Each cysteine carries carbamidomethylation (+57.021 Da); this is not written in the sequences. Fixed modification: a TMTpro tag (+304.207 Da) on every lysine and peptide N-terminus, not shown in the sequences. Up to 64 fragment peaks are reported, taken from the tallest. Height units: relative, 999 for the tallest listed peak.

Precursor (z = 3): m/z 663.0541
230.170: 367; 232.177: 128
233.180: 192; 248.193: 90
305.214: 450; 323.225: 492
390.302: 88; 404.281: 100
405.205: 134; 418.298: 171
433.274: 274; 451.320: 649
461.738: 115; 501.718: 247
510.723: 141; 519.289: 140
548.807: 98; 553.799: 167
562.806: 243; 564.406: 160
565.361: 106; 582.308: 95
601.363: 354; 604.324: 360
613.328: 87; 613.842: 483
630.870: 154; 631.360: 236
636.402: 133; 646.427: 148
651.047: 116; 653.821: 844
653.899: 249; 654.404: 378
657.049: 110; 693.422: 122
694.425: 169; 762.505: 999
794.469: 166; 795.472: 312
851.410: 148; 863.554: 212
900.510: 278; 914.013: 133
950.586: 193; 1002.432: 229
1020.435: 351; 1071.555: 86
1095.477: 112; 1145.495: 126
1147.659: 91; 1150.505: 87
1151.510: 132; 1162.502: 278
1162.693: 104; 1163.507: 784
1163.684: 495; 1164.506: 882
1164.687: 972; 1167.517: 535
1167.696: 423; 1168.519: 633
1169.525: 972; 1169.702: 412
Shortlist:
1. QPAPTTHSTPTIK, very strong, 99%
Molecular formula: C76[13C]14H149N19[15N]4O26
Mass error: +0.5 ppm
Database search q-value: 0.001
Source protein: HEAT repeat-containing protein 5B (Heatr5b, Q8C547)
Measured neutral mass: 1986.140 Da
Order not fixed by the main ion series: P2-A3, P4-T6, P10-T11
Interpreted peaks:
tag ion: 305.214
b1: 433.274
y1: 451.320
b7^2: 519.289
b8-18^2: 553.799
b8^2: 562.806
y2: 564.406
b3: 601.363
b9-18^2: 604.324
b9^2: 613.328
parent-18^3: 657.049
y4: 762.505
y5: 863.554
b6: 900.510
y6: 950.586

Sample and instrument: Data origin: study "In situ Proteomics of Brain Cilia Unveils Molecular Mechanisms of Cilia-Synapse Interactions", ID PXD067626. The sample was prepared from Mus musculus. Conditions of this sample: extract: streptavidin-enriched biotinylated proteins; fraction: fraction 8. Digestion protease: trypsin. Fragmentation was done with HCD.